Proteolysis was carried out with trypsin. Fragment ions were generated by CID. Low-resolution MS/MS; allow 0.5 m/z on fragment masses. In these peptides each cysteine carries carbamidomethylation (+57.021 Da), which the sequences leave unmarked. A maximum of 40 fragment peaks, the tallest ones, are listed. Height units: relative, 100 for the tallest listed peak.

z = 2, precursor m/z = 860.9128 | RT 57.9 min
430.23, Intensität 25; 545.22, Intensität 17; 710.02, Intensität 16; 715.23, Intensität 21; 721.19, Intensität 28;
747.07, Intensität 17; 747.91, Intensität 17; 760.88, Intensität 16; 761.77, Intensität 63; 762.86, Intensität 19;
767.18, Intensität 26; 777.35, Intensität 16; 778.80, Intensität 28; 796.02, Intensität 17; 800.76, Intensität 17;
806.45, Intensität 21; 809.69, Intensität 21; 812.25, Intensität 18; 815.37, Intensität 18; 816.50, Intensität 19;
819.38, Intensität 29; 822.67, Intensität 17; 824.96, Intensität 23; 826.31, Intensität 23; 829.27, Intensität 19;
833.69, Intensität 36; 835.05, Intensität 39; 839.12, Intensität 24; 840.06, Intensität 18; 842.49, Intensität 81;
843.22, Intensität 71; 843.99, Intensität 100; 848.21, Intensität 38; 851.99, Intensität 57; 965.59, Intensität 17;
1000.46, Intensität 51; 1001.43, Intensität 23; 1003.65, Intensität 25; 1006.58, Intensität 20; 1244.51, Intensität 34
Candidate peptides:
1) VVFMDEPSTGLDPASR [very likely]
PTMs: none | Theoretical neutral mass: 1719.8138 Da | Error: -1.6 ppm | Intensity explained: 30% | Cleavages seen: 7 of 15 | Neutral mass: 1719.811 Da
Assigned peaks: [(430.23, "y4"), (545.22, "y5"), (715.23, "y7"), (721.19, "b6"), (761.77, "y14²⁺"), (816.50, "y8"), (851.99, "precursor-H2O²⁺"), (1000.46, "y10"), (1001.43, "y10 M+1"), (1006.58, "b9"), (1244.51, "y12")]